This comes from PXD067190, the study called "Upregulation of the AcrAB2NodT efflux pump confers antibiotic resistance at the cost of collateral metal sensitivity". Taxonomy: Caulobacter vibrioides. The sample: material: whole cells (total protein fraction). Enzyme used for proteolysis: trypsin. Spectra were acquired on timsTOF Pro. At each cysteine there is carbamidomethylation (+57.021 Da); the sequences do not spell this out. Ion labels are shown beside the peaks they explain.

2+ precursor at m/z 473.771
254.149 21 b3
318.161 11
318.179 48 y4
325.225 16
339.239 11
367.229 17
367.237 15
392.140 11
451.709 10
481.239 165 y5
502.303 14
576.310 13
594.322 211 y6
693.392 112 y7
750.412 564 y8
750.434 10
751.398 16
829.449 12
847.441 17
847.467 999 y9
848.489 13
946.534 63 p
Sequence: VPGVLYGGGK (near certain, 99%)
Mods: none; Molecular formula: C44H71N11O12; Taxon: Caulobacter vibrioides